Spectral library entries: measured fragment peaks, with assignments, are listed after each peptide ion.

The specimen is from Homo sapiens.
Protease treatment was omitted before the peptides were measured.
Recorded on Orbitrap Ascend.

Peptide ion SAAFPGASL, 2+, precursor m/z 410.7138
111.044 9
120.081 45 imm(F)
123.081 9
129.102 8
131.081 84 a2
132.102 44 y1
133.086 16
136.076 8
139.073 8
155.081 26
157.098 12
159.076 41 b2
173.129 31
184.073 35
185.093 16
191.118 10
192.077 13
192.981 12
201.124 16 y2-H2O
210.991 11
212.988 16
217.135 14
219.134 76 y2
220.071 7
226.119 46 int. PGA
230.001 36
230.114 54 b3
271.028 25
273.024 37
295.140 38
313.151 45 int. PGAS
317.195 11
321.133 33
329.138 9
329.182 11 y4-H2O
332.160 8
343.209 14
347.149 10
349.188 12 a4
357.134 11
357.171 8
366.177 12
375.147 14
375.182 12
377.183 19 b4
386.953 15
388.948 17
393.153 13
422.975 20
426.235 47 y5-H2O
437.213 10
444.246 77 y5
455.226 12
456.996 45
460.988 44
513.246 9 b6-H2O
542.257 9
543.050 53
573.305 8 y6-H2O
584.284 9 b7-H2O
602.293 11 b7
785.365 10
821.392 100
1147.593 16
P(correct): 0.99

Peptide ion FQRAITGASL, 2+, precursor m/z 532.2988
120.081 74 imm(F)
127.075 50
129.102 5
132.102 22 y1
133.032 7
133.086 28
136.076 5
150.059 9
171.102 20
173.129 14
185.092 5
189.087 5
191.118 26
201.124 25 y2-H2O
203.103 9
213.087 7
217.082 5
219.114 13
219.134 68 y2
221.084 18
225.043 5
229.118 13
231.098 19
239.150 8
261.091 12
276.134 5 b2
283.175 7
295.175 6
334.140 9
375.234 11
383.228 8
423.234 7 b8^2
427.254 7
442.194 6
453.209 18
471.282 5
474.305 17
515.307 10
571.236 10
588.363 10 a5
603.348 20
616.358 30 b5
714.378 7
717.406 17 b6
720.288 6
731.405 23
732.394 8
774.427 26 b7
786.394 6
788.458 7 y8
799.392 7
817.469 61 a8
829.412 7
836.452 15
845.465 85 b8
846.441 100
863.463 8
900.446 8
904.499 12 a9
914.487 33 b9-H2O
917.468 33
932.497 54 b9
999.575 6
1045.581 19
P(correct): 0.99

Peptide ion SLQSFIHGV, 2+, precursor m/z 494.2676
110.071 12 imm(H)
118.123 2
120.081 7 imm(F)
129.102 4
132.102 5
133.086 9
136.076 3
173.129 100 a2
175.108 2 y2
184.074 3
187.145 3
195.088 3 int. HG
197.129 2
198.087 2 int. QS-H2O
199.072 3
199.181 2
201.123 13 b2
207.113 2
216.098 3 int. QS
219.134 4
227.104 2
239.149 3
242.150 2 int. LQ
243.135 6
249.160 2
251.151 5 int. IH
261.160 3 int. FI
298.155 2
312.167 39 y3
326.666 2
329.182 3 b3
335.197 12
353.197 2
394.209 3 y7^2
398.219 3 int. FIH
415.163 3
425.251 10 y4
433.206 2
454.225 3
457.256 3
458.240 3
479.197 4
485.251 7 int. SFIH
540.165 2
542.273 4
568.289 3
572.319 16 y5
585.309 2
596.283 8
613.308 5
628.273 7
653.303 4
659.283 3
659.352 41 y6
670.336 3
727.341 5
745.459 3
749.396 2
752.374 5
757.360 2
760.462 3
769.398 48 y7-H2O
770.383 46 y7-NH3
787.410 31 y7
P(correct): 0.99

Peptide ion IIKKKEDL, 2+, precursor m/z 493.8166
129.102 4
199.181 13 a2
227.176 2 b2
247.129 2 y2
257.198 2 int. KK
450.215 1
480.264 6
485.313 1
504.265 2 y4
629.364 2
632.362 9 y5
647.374 2
742.446 5 y6-H2O
760.457 42 y6
797.371 3
809.373 3
827.384 2
855.529 11 b7
873.541 33 y7
968.466 2
986.625 100 precursor
P(correct): 0.90
Lower-ranked matches: LLKKSGIEV (0.05)

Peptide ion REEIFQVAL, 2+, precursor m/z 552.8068
120.081 15 imm(F)
129.950 3
132.102 14 y1
133.086 17
136.076 16
137.060 3
148.375 2
155.070 3
159.075 3
171.113 2 int. VA
177.112 3
183.150 7
199.181 7
202.589 2
203.139 14 y2
211.145 8
212.853 3
227.101 3
229.155 15
239.148 5
243.135 5 int. EI
244.094 3
249.160 11
276.134 5 int. FQ
295.166 4
327.203 4
338.177 9 b5^2
342.239 21
373.321 3
415.195 5 b3
434.723 3
439.290 3
484.205 3
486.343 4
528.279 27 b4
583.273 6
675.344 23 b5
697.402 5
743.367 4
803.404 100 b6
810.491 6
828.492 22
860.431 5
874.477 23 a7
886.054 5
902.474 66 b7
973.514 21 b8
P(correct): 0.99